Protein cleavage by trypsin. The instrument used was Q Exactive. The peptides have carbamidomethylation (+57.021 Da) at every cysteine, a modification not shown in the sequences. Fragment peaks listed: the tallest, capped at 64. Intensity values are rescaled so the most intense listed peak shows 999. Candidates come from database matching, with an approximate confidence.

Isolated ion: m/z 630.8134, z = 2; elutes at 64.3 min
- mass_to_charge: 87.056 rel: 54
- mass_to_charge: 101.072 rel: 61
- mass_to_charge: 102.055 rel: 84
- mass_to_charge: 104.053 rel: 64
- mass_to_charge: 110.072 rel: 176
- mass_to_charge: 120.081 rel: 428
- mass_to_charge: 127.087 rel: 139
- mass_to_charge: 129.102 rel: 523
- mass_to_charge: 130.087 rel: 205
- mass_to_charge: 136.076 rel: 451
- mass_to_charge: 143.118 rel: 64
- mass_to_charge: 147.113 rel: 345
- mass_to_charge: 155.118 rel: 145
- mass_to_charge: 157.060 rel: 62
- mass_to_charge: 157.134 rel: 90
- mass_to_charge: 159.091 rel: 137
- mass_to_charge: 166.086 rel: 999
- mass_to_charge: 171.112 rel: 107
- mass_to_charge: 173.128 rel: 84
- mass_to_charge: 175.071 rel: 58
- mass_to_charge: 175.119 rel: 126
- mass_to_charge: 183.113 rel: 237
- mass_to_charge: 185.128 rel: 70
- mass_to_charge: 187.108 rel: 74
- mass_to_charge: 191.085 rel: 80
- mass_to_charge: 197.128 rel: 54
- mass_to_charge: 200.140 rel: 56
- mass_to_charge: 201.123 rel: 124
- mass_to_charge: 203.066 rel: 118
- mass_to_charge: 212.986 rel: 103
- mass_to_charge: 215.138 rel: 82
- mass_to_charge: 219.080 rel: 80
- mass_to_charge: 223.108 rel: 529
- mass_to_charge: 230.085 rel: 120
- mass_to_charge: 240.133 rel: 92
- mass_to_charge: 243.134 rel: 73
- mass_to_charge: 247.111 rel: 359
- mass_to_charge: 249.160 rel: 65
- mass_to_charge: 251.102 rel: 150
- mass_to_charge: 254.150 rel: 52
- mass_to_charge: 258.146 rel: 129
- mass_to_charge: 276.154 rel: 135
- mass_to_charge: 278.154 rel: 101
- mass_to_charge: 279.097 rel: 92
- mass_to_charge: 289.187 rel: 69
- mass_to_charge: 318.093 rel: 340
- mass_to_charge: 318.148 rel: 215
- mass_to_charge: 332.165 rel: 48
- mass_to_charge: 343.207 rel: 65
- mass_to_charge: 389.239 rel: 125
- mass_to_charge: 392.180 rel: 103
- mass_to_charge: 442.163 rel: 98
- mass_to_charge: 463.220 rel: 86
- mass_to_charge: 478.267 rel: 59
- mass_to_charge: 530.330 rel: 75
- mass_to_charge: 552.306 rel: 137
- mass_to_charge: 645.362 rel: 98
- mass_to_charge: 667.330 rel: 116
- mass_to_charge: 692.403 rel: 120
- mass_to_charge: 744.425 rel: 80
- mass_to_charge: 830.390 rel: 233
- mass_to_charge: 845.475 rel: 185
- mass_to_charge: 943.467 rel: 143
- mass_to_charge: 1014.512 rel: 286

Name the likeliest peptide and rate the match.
{"VM[+15.9949]ALYDYLEK": "confident"}

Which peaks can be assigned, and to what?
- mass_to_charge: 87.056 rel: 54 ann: ?
- mass_to_charge: 101.072 rel: 61 ann: ?
- mass_to_charge: 102.055 rel: 84 ann: Imm-E
- mass_to_charge: 104.053 rel: 64 ann: Imm-M
- mass_to_charge: 110.072 rel: 176 ann: ?
- mass_to_charge: 120.081 rel: 428 ann: ?
- mass_to_charge: 127.087 rel: 139 ann: ?
- mass_to_charge: 129.102 rel: 523 ann: y1-H2O
- mass_to_charge: 130.087 rel: 205 ann: y1-NH3
- mass_to_charge: 136.076 rel: 451 ann: Imm-Y
- mass_to_charge: 143.118 rel: 64 ann: ?
- mass_to_charge: 147.113 rel: 345 ann: y1
- mass_to_charge: 155.118 rel: 145 ann: ?
- mass_to_charge: 157.060 rel: 62 ann: ?
- mass_to_charge: 157.134 rel: 90 ann: ?
- mass_to_charge: 159.091 rel: 137 ann: ?
- mass_to_charge: 166.086 rel: 999 ann: ?
- mass_to_charge: 171.112 rel: 107 ann: ?
- mass_to_charge: 173.128 rel: 84 ann: ?
- mass_to_charge: 175.071 rel: 58 ann: ?
- mass_to_charge: 175.119 rel: 126 ann: ?
- mass_to_charge: 183.113 rel: 237 ann: b2-CH4SO
- mass_to_charge: 185.128 rel: 70 ann: ?
- mass_to_charge: 187.108 rel: 74 ann: ?
- mass_to_charge: 191.085 rel: 80 ann: ?
- mass_to_charge: 197.128 rel: 54 ann: ?
- mass_to_charge: 200.140 rel: 56 ann: ?
- mass_to_charge: 201.123 rel: 124 ann: ?
- mass_to_charge: 203.066 rel: 118 ann: ?
- mass_to_charge: 212.986 rel: 103 ann: ?
- mass_to_charge: 215.138 rel: 82 ann: ?
- mass_to_charge: 219.080 rel: 80 ann: ?
- mass_to_charge: 223.108 rel: 529 ann: ?
- mass_to_charge: 230.085 rel: 120 ann: ?
- mass_to_charge: 240.133 rel: 92 ann: ?
- mass_to_charge: 243.134 rel: 73 ann: ?
- mass_to_charge: 247.111 rel: 359 ann: b2
- mass_to_charge: 249.160 rel: 65 ann: ?
- mass_to_charge: 251.102 rel: 150 ann: ?
- mass_to_charge: 254.150 rel: 52 ann: b3-CH4SO
- mass_to_charge: 258.146 rel: 129 ann: y2-H2O
- mass_to_charge: 276.154 rel: 135 ann: y2
- mass_to_charge: 278.154 rel: 101 ann: ?
- mass_to_charge: 279.097 rel: 92 ann: ?
- mass_to_charge: 289.187 rel: 69 ann: ?
- mass_to_charge: 318.093 rel: 340 ann: ?
- mass_to_charge: 318.148 rel: 215 ann: b3
- mass_to_charge: 332.165 rel: 48 ann: int. M[+15.9949]AL
- mass_to_charge: 343.207 rel: 65 ann: ?
- mass_to_charge: 389.239 rel: 125 ann: y3
- mass_to_charge: 392.180 rel: 103 ann: int. LYD
- mass_to_charge: 442.163 rel: 98 ann: int. YDY
- mass_to_charge: 463.220 rel: 86 ann: int. ALYD
- mass_to_charge: 478.267 rel: 59 ann: ?
- mass_to_charge: 530.330 rel: 75 ann: ?
- mass_to_charge: 552.306 rel: 137 ann: y4
- mass_to_charge: 645.362 rel: 98 ann: ?
- mass_to_charge: 667.330 rel: 116 ann: y5
- mass_to_charge: 692.403 rel: 120 ann: ?
- mass_to_charge: 744.425 rel: 80 ann: ?
- mass_to_charge: 830.390 rel: 233 ann: y6
- mass_to_charge: 845.475 rel: 185 ann: ?
- mass_to_charge: 943.467 rel: 143 ann: y7
- mass_to_charge: 1014.512 rel: 286 ann: y8
Probable second peptide in the scan: SDDVTVDAGLAAK, charge 2, m/z 631.32; its peaks: 203.07 -> b2, 289.19 -> y3, 318.09 -> b3, 530.33 -> y6, 744.43 -> y8, 845.48 -> y9